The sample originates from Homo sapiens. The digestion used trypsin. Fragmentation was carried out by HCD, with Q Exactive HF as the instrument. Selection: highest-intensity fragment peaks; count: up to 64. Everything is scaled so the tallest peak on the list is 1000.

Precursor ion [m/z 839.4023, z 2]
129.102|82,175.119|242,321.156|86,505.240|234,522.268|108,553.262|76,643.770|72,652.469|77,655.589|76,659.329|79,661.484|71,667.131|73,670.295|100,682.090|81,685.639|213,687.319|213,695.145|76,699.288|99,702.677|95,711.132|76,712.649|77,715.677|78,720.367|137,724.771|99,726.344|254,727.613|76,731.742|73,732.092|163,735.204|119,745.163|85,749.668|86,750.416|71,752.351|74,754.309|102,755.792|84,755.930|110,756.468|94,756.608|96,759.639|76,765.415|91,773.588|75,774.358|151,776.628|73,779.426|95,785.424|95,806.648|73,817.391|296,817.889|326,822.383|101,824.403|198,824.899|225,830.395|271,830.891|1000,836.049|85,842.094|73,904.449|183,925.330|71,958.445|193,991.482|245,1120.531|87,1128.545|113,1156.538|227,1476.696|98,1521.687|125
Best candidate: RSQWESPSPTPSYR (confidence 0.99)
Calculated monoisotopic mass: 1676.7907 Da; Precursor mass error: -0.4 ppm; Bonds covered: 7 of 13; Source protein: Pre-mRNA-splicing factor ATP-dependent RNA helicase PRP16 (DHX38, Q92620); Residues: 227-240; Precursor neutral mass: 1676.790 Da
Peak identities:
129.102|82 "none",175.119|242 "y1",321.156|86 "y2-NH3",505.240|234 "y4-NH3",522.268|108 "y4",553.262|76 "none",643.770|72 "none",652.469|77 "none",655.589|76 "none",659.329|79 "a5",661.484|71 "none",667.131|73 "none",670.295|100 "b5-NH3",682.090|81 "none",685.639|213 "none",687.319|213 "b5",695.145|76 "none",699.288|99 "none",702.677|95 "none",711.132|76 "none",712.649|77 "none",715.677|78 "none",720.367|137 "y6",724.771|99 "none",726.344|254 "none",727.613|76 "none",731.742|73 "none",732.092|163 "none",735.204|119 "none",745.163|85 "none",749.668|86 "none",750.416|71 "none",752.351|74 "b13++",754.309|102 "none",755.792|84 "none",755.930|110 "none",756.468|94 "none",756.608|96 "none",759.639|76 "none",765.415|91 "none",773.588|75 "none",774.358|151 "b6",776.628|73 "none",779.426|95 "none",785.424|95 "none",806.648|73 "none",817.391|296 "none",817.889|326 "none",822.383|101 "none",824.403|198 "none",824.899|225 "none",830.395|271 "precursor-H2O++",830.891|1000 "precursor-NH3++",836.049|85 "none",842.094|73 "none",904.449|183 "y8",925.330|71 "none",958.445|193 "b8",991.482|245 "y9",1120.531|87 "y10",1128.545|113 "a10",1156.538|227 "b10",1476.696|98 "none",1521.687|125 "y13"